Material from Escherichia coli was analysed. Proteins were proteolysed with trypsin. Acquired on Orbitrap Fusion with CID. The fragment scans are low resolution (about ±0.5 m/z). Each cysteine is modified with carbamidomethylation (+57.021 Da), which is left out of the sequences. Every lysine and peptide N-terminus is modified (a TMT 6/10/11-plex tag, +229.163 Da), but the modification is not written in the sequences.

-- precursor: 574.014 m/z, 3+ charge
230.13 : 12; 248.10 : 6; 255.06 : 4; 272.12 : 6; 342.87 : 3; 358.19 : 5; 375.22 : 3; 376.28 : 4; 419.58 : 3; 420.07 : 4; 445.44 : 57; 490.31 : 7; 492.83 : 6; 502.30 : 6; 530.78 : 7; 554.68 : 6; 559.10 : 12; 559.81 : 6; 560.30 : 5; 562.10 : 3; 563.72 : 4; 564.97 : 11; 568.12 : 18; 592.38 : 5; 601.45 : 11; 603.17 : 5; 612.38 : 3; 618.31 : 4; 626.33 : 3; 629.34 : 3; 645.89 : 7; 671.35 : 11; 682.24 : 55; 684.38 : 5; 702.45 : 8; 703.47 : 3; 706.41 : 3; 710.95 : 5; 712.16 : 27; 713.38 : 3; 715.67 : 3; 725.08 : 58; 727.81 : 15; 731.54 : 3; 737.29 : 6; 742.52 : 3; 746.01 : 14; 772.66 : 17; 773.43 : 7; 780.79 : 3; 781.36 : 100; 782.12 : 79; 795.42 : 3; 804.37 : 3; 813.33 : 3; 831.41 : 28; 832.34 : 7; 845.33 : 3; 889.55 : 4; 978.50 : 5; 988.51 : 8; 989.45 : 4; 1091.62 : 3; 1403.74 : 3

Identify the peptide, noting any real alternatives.
1. QGSVTEFLKPR [firm, 99%]

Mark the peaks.
ion	m/z
b9++	725.08
y5++	445.44
y10++	682.24
b6	831.41
precursor-H2O+++	568.12
b4	601.45
b5	702.45
b6 isotope	832.34
y2	272.12
b3	502.30
b1	358.19
b5-H2O	684.38
b7	978.50
y5	889.55
y3	629.34
y4	742.52
b5 isotope	703.47
b8	1091.62
y3-NH3	612.38

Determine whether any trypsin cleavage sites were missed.
No site was missed.

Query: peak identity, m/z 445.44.
m/z 445.44 = y5++; the last 5 residues (FLKPR), charge 2+.